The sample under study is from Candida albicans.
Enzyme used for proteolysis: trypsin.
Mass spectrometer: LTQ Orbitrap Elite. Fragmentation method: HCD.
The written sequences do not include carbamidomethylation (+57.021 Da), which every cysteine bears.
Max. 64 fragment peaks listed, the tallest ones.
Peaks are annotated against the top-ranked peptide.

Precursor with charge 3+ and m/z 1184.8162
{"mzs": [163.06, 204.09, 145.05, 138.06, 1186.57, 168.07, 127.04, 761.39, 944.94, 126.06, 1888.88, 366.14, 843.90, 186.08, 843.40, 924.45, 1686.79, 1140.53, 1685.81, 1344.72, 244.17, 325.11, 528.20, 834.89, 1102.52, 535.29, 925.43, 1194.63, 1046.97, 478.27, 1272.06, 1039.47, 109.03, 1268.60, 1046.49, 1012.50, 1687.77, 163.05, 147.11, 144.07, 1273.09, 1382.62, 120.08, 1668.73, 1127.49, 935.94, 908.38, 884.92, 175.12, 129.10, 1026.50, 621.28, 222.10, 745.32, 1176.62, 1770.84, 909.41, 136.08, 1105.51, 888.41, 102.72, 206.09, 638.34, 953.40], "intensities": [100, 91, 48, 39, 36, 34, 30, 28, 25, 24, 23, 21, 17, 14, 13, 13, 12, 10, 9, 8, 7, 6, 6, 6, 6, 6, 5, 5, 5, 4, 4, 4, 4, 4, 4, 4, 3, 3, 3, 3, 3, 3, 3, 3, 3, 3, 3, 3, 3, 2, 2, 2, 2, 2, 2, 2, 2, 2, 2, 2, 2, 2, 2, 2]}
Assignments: y1 at 147.11, y4 at 478.27, y5 at 535.29, y7 at 761.39, y8 at 924.45, y10 at 1140.53, y11 at 1268.60, y12 at 1382.62, y1-H2O at 129.10, b7-NH3 at 745.32, b8-NH3 at 908.38, HexNAc fragment oxonium at 138.06, HexNAc fragment oxonium at 144.07, HexNAc-2H2O oxonium at 168.07, HexNAc-H2O oxonium at 186.08, HexNAc oxonium at 204.09, HexHexNAc oxonium at 366.14, Hex2HexNAc oxonium at 528.20, Y0 2+ at 843.40, Y1 2+ at 944.94, Y3 2+ at 1127.49, Y0 at 1685.81, Y1 at 1888.88, immonium F at 120.08, immonium Y at 136.08, Y0 2+ isotope at 843.90
First choice: FGVN[Glycan:HexNAc2Hex9]QTDYPEGPSFK as its M+2 isotope
Match confidence: probable, 90%
Alternatives: none in contention
Chemical formula: C147H224N20O80; Theoretical neutral mass: 3549.4075 Da; Species: Candida albicans; Observed mass: 3551.427 Da (M+2 peak); Stretches of unproven order: F1-V3, T6-D7, P9-E10, P12-F14